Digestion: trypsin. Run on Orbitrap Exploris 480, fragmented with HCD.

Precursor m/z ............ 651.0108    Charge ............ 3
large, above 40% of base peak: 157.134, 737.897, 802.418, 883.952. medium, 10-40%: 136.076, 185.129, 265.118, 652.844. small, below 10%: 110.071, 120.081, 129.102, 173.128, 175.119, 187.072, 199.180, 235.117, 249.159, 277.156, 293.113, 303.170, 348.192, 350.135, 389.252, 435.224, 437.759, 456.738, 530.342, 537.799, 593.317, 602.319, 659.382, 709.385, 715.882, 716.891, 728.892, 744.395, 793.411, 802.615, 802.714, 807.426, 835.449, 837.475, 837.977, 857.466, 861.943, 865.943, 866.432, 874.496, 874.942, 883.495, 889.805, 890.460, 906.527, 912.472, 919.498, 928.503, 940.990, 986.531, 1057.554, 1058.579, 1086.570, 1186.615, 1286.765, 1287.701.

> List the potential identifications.
- AIYEGLTEAEISREITR: very strong, 99%

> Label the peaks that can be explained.
immonium Y: 136.08
a2: 157.13
y1: 175.12
b2: 185.13
internal-EG: 187.07
internal-IY-28: 249.16
internal-YE-28: 265.12
internal-IY: 277.16
internal-YE: 293.11
b3: 348.19
internal-YEG: 350.14
y3: 389.25
y7^2: 437.76
y9^2: 537.80
y10-18^2: 593.32
y10^2: 602.32
y11^2: 652.84
y12^2: 709.39
y13-18^2: 728.89
y13^2: 737.90
y6-17: 744.40
y14-18^2: 793.41
y14^2: 802.42
y15-18^2: 874.94
y15^2: 883.95
y8-17: 986.53
y9-17: 1057.55
y10-17: 1186.62

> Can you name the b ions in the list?
b2 and b3.

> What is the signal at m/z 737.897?
What appears at m/z 737.897 is y13^2, namely the last 13 residues (GLTEAEISREITR), charge 2+.

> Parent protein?
Glutamine amidotransferase class-II (Amuc_0458, B2UNI4), residues 556 to 572.

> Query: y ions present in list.
y1, y3, y7, y9, y10, y11, y12, y13, y14 and y15.